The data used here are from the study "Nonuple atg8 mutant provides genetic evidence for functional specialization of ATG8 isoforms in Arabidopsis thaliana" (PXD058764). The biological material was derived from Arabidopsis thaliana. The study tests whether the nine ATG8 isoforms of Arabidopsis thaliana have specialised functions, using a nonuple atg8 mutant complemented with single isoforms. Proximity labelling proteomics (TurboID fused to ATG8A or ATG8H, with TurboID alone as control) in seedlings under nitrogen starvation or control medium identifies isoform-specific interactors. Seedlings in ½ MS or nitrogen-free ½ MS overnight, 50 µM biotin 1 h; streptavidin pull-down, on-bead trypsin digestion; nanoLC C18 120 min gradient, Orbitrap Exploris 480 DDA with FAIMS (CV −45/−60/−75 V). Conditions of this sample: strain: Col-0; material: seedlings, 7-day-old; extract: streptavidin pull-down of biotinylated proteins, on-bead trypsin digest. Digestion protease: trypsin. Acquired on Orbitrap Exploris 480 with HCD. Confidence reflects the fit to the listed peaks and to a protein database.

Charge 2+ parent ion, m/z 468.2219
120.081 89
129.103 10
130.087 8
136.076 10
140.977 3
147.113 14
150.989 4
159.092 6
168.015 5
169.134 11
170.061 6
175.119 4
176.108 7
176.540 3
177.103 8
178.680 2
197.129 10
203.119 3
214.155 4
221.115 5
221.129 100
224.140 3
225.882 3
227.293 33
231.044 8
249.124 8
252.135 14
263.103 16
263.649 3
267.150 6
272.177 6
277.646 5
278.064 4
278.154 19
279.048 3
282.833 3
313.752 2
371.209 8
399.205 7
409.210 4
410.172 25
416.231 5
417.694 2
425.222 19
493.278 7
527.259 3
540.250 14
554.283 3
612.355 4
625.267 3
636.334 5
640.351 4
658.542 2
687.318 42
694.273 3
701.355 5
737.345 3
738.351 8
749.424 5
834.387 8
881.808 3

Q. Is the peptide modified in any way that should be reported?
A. The answer is no.

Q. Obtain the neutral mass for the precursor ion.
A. With 1.00728 as the proton mass, (m/z − 1.00728) × 2 = 934.429 Da.

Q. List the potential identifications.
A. TFFDFMK - firm, 99%

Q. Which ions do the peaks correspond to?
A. 120.081 [immonium F], 129.103 [y1-H2O], 130.087 [y1-NH3], 147.113 [y1], 221.129 [a2], 249.124 [b2], 263.103 [internal-FD], 278.154 [y2], 410.172 [internal-FFD], 417.694 [y6++], 425.222 [y3], 540.250 [y4], 687.318 [y5], 834.387 [y6]

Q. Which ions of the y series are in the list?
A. y1, y2, y3, y4, y5 and y6.

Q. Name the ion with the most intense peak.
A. Assignment for m/z 221.129: a2, i.e. the first 2 residues (TF), charge 1+, minus CO.

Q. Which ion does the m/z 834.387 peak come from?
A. You are looking at y6 at m/z 834.387, which corresponds to the last 6 residues (FFDFMK), charge 1+.

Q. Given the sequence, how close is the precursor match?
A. From the calculated m/z, 468.2202, an error of +3.6 ppm follows.